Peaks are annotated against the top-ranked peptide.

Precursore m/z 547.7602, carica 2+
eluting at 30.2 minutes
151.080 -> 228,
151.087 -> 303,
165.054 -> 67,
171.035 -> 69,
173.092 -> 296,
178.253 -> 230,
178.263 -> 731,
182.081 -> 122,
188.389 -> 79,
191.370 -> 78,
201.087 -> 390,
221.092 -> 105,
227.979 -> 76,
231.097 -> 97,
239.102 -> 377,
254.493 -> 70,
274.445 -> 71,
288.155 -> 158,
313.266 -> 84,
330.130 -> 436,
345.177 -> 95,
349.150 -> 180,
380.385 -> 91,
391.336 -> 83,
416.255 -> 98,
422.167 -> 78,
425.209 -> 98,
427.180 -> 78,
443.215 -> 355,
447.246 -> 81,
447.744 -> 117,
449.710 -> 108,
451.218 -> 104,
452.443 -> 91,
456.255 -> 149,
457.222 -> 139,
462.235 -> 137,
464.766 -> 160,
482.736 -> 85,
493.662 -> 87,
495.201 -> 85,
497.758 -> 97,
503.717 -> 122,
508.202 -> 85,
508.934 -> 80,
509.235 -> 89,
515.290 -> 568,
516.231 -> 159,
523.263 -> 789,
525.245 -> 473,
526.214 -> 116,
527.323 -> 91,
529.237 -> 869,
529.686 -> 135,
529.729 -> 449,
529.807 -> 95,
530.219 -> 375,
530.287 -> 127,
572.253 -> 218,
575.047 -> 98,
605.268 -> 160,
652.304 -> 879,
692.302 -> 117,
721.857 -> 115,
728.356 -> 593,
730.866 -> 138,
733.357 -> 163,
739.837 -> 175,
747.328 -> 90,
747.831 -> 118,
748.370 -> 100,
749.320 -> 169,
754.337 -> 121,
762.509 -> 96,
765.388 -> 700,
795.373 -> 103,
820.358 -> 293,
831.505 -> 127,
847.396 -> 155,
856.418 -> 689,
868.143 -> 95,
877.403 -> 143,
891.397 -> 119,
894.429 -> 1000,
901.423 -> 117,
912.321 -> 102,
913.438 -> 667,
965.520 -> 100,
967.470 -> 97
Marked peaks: 182.081 = y1 +Y, 239.102 = y2 +G, 523.263 = y4 +RQ, 652.304 = y5 +E, 765.388 = y6 +L, 894.429 = y7 +E, 201.087 = b2 +AE, 330.130 = b3 +E, 443.215 = b4 +L, 572.253 = b5 +E, 728.356 = b6 +R, 856.418 = b7 +Q, 913.438 = b8 +G, 457.222 = b8 2+, 221.092 = y2-H2O, 349.150 = y3-H2O, 877.403 = y7-NH3, 173.092 = a2
What it could be:
- AEELERQGY (99%)
Intensity explained: 42% | Source protein: Transcription elongation factor SPT6 (SUPT6H, Q7KZ85) | Location: 1108-1116

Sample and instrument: The sample was prepared from Homo sapiens. The sample: material: brain tumor tissue; clinical group: medulloblastoma; extract: HLA class I immunoprecipitation (W6/32). Protease treatment was omitted before the peptides were measured. Spectra were recorded on Orbitrap Fusion Lumos using CID fragmentation.